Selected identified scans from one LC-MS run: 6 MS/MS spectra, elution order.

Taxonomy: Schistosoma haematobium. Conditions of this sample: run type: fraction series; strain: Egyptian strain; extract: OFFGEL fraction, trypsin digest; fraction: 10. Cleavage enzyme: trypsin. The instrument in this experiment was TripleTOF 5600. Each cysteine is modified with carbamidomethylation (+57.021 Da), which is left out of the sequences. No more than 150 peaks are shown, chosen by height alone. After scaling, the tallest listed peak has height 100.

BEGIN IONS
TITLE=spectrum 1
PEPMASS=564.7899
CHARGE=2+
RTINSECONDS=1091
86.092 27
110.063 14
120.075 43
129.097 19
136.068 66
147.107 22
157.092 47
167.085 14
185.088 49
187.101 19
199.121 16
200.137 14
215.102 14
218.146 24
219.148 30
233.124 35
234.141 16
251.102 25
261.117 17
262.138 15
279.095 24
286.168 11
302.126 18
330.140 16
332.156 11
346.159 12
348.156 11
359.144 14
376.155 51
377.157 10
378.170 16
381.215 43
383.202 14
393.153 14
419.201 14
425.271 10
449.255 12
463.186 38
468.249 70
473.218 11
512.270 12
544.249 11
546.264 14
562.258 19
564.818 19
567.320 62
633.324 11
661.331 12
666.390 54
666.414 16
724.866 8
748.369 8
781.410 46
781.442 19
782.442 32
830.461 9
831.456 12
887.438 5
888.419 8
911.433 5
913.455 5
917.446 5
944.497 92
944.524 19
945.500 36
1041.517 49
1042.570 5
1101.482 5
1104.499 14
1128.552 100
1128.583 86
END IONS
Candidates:
  SPYDVVSYAK [99%]
Peak annotations: 167.085 = b(2)-18; 218.146 = y(2); 330.140 = b(3)-18; 348.156 = b(3); 376.155 = internal PYD; 377.157 = internal PYD+i; 378.170 = internal YDV; 381.215 = y(3); 463.186 = b(4); 468.249 = y(4); 512.270 = y(9)-18(2+); 544.249 = b(5)-18; 562.258 = b(5); 567.320 = y(5); 661.331 = b(6); 666.390 = y(6); 748.369 = b(7); 781.410 = y(7); 911.433 = b(8); 944.497 = y(8); 945.500 = y(8)+i; 1041.517 = y(9)

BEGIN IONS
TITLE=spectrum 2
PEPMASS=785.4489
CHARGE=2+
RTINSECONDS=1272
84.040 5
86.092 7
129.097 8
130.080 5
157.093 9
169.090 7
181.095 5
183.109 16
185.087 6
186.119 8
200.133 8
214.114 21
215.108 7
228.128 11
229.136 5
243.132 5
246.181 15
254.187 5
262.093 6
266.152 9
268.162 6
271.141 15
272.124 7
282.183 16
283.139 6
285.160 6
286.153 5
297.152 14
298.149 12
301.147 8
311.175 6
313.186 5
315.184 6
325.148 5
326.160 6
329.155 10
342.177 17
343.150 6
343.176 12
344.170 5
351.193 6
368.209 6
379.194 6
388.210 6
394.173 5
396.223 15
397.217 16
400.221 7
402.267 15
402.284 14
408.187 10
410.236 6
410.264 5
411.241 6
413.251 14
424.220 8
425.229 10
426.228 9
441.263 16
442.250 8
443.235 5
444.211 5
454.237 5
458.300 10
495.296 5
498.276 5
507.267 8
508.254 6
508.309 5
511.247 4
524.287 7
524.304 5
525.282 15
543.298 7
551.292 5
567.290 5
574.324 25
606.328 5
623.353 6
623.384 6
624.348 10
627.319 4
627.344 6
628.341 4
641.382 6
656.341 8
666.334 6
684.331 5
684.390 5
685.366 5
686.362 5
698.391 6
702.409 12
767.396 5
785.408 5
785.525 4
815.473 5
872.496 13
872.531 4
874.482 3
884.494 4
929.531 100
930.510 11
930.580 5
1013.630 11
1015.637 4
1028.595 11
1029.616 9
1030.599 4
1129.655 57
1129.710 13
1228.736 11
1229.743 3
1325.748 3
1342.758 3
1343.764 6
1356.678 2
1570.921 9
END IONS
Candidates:
  AGVNVTVGGLQGDGVVK [90%]
Peak annotations: 246.181 = y(2); 325.148 = b(4)-17; 342.177 = b(4); 402.267 = y(4); 424.220 = b(5)-17; 524.287 = b(6)-18; 574.324 = y(6); 623.353 = b(7)-18; 624.348 = b(7)-17; 685.366 = y(7)-17; 698.391 = b(8); 815.473 = y(8); 872.496 = y(9); 929.531 = y(10); 1028.595 = y(11); 1342.758 = y(14)

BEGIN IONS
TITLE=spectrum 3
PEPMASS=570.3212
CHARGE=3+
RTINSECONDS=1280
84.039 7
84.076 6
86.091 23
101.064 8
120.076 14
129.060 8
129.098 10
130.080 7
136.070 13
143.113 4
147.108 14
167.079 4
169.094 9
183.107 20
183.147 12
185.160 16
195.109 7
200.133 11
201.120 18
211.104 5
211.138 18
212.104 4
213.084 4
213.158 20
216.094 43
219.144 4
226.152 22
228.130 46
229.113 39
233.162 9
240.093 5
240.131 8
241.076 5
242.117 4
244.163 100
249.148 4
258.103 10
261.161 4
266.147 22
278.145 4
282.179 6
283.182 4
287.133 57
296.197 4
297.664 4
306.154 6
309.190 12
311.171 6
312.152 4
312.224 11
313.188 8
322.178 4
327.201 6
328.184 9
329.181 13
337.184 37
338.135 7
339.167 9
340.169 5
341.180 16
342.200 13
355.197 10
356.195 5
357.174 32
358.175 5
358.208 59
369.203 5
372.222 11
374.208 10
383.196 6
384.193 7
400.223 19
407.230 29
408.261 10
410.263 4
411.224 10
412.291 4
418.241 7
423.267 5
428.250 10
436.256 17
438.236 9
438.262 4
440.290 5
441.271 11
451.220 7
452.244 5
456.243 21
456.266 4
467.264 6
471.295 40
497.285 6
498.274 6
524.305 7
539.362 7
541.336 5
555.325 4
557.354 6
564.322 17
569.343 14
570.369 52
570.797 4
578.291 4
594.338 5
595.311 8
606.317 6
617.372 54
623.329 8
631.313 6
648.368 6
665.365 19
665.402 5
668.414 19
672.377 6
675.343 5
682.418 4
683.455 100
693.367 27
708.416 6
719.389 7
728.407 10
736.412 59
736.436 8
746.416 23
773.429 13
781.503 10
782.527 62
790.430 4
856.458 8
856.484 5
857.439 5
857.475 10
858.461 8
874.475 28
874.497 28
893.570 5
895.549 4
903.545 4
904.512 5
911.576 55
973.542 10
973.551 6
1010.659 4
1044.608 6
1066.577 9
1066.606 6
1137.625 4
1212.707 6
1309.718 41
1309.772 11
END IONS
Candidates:
  TNAIPPAAVQEPIYPK [99%]
Peak annotations: 216.094 = b(2); 244.163 = y(2); 287.133 = b(3); 309.190 = y(5)(2+); 374.208 = internal PIY; 383.196 = b(4)-17; 400.223 = b(4); 407.230 = y(3); 436.256 = internal PPAAV; 467.264 = internal PAAVQ; 564.322 = parent-18(3+); 594.338 = b(6); 617.372 = y(5); 665.365 = b(7); 719.389 = b(8)-17; 728.407 = y(6)-18; 736.412 = b(8); 746.416 = y(6); 856.458 = y(7)-18; 857.439 = y(7)-17; 874.475 = y(7); 973.542 = y(8); 1309.718 = y(12)

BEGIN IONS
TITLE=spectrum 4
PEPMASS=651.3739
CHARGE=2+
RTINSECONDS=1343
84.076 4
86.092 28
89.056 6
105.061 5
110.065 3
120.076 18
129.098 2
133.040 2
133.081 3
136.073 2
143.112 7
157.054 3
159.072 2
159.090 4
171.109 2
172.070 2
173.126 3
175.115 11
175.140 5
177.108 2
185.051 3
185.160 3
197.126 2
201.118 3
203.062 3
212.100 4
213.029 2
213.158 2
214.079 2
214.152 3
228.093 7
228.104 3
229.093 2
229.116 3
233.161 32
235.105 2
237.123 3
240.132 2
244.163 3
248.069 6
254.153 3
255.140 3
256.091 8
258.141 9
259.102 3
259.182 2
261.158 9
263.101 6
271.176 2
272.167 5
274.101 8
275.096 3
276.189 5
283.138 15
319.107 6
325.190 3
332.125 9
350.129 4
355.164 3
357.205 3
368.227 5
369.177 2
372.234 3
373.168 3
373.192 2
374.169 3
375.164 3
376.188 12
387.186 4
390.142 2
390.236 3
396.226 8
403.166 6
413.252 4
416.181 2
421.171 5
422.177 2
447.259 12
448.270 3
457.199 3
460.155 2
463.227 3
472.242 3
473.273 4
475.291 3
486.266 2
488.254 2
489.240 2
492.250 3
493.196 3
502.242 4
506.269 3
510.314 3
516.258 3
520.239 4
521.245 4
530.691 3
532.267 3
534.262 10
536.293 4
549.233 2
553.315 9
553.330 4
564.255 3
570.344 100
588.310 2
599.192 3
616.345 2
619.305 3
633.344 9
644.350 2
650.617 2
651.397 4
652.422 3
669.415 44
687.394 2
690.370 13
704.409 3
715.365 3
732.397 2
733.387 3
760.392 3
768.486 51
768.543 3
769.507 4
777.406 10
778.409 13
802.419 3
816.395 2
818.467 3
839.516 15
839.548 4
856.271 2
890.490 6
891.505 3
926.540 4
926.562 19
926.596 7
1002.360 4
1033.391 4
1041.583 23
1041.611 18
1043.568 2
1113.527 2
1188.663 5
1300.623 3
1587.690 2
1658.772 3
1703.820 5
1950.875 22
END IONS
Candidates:
  IFDSAVVPGGALR [99%]
Peak annotations: 233.161 = a(2); 254.153 = internal VPG; 261.158 = b(2); 271.176 = y(2)-17; 376.188 = b(3); 463.227 = b(4); 506.269 = a(5); 516.258 = b(5)-18; 534.262 = b(5); 553.315 = y(6)-17; 570.344 = y(6); 633.344 = b(6); 669.415 = y(7); 704.409 = a(7); 732.397 = b(7); 768.486 = y(8); 839.516 = y(9); 926.540 = y(10); 1041.583 = y(11); 1188.663 = y(12)

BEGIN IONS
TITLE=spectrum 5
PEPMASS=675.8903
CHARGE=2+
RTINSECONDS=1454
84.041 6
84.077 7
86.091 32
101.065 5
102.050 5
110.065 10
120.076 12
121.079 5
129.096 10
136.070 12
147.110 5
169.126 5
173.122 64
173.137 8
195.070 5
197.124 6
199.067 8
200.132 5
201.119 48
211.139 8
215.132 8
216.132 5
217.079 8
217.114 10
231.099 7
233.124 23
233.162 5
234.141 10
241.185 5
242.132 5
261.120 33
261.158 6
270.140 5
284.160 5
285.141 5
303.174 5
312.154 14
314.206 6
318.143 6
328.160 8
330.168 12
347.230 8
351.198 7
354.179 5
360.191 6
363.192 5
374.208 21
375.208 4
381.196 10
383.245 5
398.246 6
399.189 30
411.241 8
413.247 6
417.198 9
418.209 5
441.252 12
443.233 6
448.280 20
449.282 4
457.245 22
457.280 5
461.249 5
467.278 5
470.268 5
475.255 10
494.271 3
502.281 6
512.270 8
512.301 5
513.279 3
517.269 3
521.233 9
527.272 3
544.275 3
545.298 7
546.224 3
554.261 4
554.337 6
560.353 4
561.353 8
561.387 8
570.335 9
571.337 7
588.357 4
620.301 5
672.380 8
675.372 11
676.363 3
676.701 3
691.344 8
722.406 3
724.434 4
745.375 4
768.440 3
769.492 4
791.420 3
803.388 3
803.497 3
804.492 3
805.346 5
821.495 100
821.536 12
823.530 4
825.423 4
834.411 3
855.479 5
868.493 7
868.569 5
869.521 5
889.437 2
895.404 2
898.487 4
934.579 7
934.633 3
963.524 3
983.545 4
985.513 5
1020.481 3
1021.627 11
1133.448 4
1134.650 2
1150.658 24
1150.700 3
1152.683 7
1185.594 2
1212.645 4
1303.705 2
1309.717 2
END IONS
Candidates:
  SIESIPYITISK [99%]
Peak annotations: 147.110 = y(1); 216.132 = y(2)-18; 234.141 = y(2); 312.154 = b(3)-18; 330.168 = b(3); 347.230 = y(3); 399.189 = b(4)-18; 411.241 = y(7)(2+); 417.198 = b(4); 448.280 = y(4); 449.282 = y(4)+i; 512.270 = b(5)-18; 561.353 = y(5); 724.434 = y(6); 821.495 = y(7); 934.579 = y(8); 1150.658 = y(10)

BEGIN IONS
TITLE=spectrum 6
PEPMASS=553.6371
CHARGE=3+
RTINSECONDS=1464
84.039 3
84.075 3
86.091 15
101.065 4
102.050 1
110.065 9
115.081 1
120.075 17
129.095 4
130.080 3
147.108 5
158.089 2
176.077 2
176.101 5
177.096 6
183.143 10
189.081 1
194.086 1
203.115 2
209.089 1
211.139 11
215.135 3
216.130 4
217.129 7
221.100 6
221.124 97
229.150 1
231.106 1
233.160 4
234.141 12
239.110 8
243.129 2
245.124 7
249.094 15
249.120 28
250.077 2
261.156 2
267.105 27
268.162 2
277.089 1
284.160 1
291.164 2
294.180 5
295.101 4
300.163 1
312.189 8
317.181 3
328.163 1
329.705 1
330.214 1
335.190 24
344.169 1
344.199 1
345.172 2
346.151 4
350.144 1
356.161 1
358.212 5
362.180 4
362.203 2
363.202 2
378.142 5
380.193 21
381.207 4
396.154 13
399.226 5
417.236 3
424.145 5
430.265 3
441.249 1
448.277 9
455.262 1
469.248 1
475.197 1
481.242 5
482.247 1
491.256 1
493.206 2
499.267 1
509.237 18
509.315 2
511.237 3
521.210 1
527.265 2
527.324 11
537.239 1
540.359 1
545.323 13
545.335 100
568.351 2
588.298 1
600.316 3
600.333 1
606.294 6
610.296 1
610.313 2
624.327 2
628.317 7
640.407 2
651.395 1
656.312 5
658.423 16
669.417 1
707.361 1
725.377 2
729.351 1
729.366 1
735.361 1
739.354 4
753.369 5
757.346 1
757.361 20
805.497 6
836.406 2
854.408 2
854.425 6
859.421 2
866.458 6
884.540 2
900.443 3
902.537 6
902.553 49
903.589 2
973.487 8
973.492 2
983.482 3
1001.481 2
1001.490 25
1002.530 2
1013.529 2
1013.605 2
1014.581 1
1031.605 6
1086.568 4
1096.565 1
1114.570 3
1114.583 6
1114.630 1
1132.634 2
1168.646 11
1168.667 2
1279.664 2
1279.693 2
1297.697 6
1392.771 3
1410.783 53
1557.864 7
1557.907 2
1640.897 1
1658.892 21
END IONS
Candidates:
  TFIEHEPFLPLTSK [99%]
Peak annotations: 216.130 = y(2)-18; 234.141 = y(2); 249.120 = b(2); 317.181 = y(3)-18; 335.190 = y(3); 344.199 = b(3)-18; 362.203 = b(3); 378.142 = internal EHE-18; 380.193 = internal IEH; 396.154 = internal EHE; 399.226 = internal PLTS; 430.265 = y(4)-18; 448.277 = y(4); 491.256 = b(4); 493.206 = internal EHEP; 509.237 = internal IEHE; 511.237 = internal HEPF; 527.265 = internal FIEH; 527.324 = y(5)-18; 545.335 = y(5); 568.351 = internal PFLPL; 600.316 = a(5); 610.296 = b(5)-18; 628.317 = b(5); 640.407 = y(6)-18; 658.423 = y(6); 729.366 = a(6); 739.354 = b(6)-18; 757.361 = b(6); 805.497 = y(7); 836.406 = b(7)-18; 854.408 = b(7); 884.540 = y(8)-18; 902.537 = y(8); 973.487 = a(8); 983.482 = b(8)-18; 1001.481 = b(8); 1031.605 = y(9); 1086.568 = a(9); 1096.565 = b(9)-18; 1114.570 = b(9); 1168.646 = y(10); 1279.664 = y(11)-18; 1297.697 = y(11); 1392.771 = y(12)-18; 1410.783 = y(12); 1557.864 = y(13); 1658.892 = parent